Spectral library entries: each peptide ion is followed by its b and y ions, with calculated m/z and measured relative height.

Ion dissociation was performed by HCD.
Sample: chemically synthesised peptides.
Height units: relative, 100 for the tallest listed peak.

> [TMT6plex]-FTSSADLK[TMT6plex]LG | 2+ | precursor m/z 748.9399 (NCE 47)
377.239 60 b1+
478.286 32 b2+
546.381 23 y3+
565.318 21 b3+
652.350 29 b4+
659.465 39 y4+
723.387 15 b5+
774.492 8 y5+
838.414 100 b6+
951.498 15 b7+
1019.593 6 y8+

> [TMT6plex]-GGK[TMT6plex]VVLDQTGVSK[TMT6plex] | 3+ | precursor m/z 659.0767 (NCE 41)
344.213 5 b2+
351.239 8 b3++
376.276 41 y1+
400.773 46 b4++
450.308 42 b5++
463.308 52 y2+
506.850 9 b6++
562.376 8 y3+
564.363 100 b7++
619.398 41 y4+
628.392 17 b8++
678.916 9 b9++
701.471 7 b3+
707.427 15 b10++
720.445 26 y5+
756.961 7 b11++
800.539 12 b4+
848.504 19 y6+
899.608 13 b5+
963.531 15 y7+
1076.615 14 y8+
1127.719 12 b7+
1175.683 9 y9+
1255.777 8 b8+

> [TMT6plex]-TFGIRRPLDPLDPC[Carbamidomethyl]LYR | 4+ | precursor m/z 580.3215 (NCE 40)
175.119 16 y1+
320.870 3 b6+++
331.218 6 b1+
338.182 3 y2+
353.220 2 b7+++
354.679 3 y5++
390.915 6 b8+++
402.750 1 b5++
429.257 100 b9+++
451.266 5 y3+
461.608 4 b10+++
478.286 5 b2+
480.801 2 b6++
499.303 2 b11+++
529.327 5 b7++
535.308 9 b3+
537.645 17 b12+++
585.869 5 b8++
611.297 9 y4+
643.383 8 b9++
708.350 79 y5+
805.964 3 b12++
823.377 3 y6+
1033.514 19 y8+

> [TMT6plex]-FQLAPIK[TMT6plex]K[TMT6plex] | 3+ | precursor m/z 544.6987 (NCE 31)
367.270 7 y2++
376.276 21 y1+
377.239 36 b1+
472.339 100 y4++
505.297 37 b2+
507.857 47 y5++
564.399 46 y6++
618.381 32 b3+
628.429 69 y7++
628.910 61 b7++
689.418 50 b4+
733.534 7 y2+
943.670 33 y4+
1014.708 9 y5+

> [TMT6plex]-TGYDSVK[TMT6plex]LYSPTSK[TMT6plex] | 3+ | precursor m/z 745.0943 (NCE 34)
331.218 25 b1+
376.276 40 y1+
388.239 8 b2+
463.308 19 y2+
551.303 8 b3+
564.355 11 y3+
605.348 75 b7++
661.408 100 y4+
661.890 72 b8++
666.330 86 b4+
691.426 33 y8++
740.961 8 y9++
743.421 67 b9++
748.440 68 y5+
753.362 14 b5+
784.477 72 y10++
786.937 54 b10++
841.990 7 y11++
852.430 11 b6+
885.988 5 b12++
911.504 33 y6+
923.522 6 y12++
929.504 4 b13++
952.032 12 y13++
1024.588 21 y7+

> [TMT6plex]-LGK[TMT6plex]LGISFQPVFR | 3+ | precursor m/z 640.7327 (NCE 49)
175.119 100 y1+
322.187 20 y2+
343.254 31 b1+
379.270 24 b3++
400.276 15 b2+
421.256 4 y3+
435.812 16 b4++
464.323 62 b5++
518.309 34 y4+
520.865 35 b6++
564.381 58 b7++
637.915 11 b8++
701.945 10 b9++
757.534 4 b3+
789.472 3 y12++
793.436 6 y6+
870.618 1 b4+
880.468 11 y7+
927.639 3 b5+
993.552 3 y8+
1040.723 2 b6+
1050.573 12 y9+
1127.755 2 b7+
1163.657 6 y10+

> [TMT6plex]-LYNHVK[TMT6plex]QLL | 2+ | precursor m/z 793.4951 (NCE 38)
343.254 73 b1+
506.318 36 b2+
607.377 62 b6++
620.361 49 b3+
671.406 100 b7++
727.948 44 b8++
730.502 56 y4+
757.419 69 b4+
829.571 34 y5+
856.488 41 b5+
966.630 27 y6+
1080.673 19 y7+
1243.736 29 y8+

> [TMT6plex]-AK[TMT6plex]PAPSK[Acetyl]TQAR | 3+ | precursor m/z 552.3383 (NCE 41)
175.119 73 y1+
246.156 8 y2+
301.207 34 b1+
329.736 63 b2++
374.215 6 y3+
378.263 10 b3++
413.781 57 b4++
415.230 14 y7++
475.262 13 y4+
499.275 6 y9++
505.824 26 b6++
590.876 30 b7++
641.400 18 b8++
645.368 8 y5+
658.465 14 b2+
677.904 19 y10++
705.429 11 b9++
732.400 18 y6+
740.948 12 b10++
826.555 11 b4+
829.453 72 y7+
900.490 9 y8+
997.543 100 y9+

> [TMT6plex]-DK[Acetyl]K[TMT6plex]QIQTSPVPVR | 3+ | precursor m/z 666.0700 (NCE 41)
175.119 100 y1+
345.197 39 b1+
371.240 43 y3+
436.784 23 b3++
500.813 62 b4++
515.303 14 b2+
557.355 36 b5++
567.361 31 y5+
621.385 35 b6++
654.393 25 y6+
671.908 18 b7++
715.424 37 b8++
755.441 28 y7+
813.485 5 b10++
826.506 15 y12++
872.561 5 b3+
883.500 23 y8+
911.546 6 b12++
996.584 12 y9+
1124.642 9 y10+

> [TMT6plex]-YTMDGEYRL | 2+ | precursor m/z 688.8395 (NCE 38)
132.102 3 y1+
288.203 7 y2+
393.234 36 b1+
451.266 73 y3+
494.281 25 b2+
580.309 1 y4+
623.292 16 b8++
625.322 15 b3+
637.330 100 y5+
740.349 75 b4+
752.357 6 y6+
797.370 26 b5+
883.398 8 y7+
926.413 61 b6+
984.445 15 y8+
1089.476 9 b7+

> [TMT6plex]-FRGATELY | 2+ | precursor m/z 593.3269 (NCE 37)
182.081 24 y1+
295.165 11 y2+
331.203 2 b4++
377.239 3 b1+
381.727 10 b5++
446.248 100 b6++
502.790 20 b7++
533.340 3 b2+
661.398 2 b4+
762.446 7 b5+
891.489 46 b6+
1004.573 6 b7+

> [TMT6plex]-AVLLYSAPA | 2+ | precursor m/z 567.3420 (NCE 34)
187.108 100 y2+
400.276 13 b2+
513.360 21 b3+
626.444 38 b4+
789.507 13 b5+
876.539 19 b6+
947.576 9 b7+

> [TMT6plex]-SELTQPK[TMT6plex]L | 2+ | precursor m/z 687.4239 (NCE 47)
317.202 40 b1+
446.245 100 b2+
489.360 12 y2+
559.329 39 b3+
586.413 55 y3+
660.377 26 b4+
714.471 2 y4+
788.435 14 b5+
815.519 4 y5+
928.603 1 y6+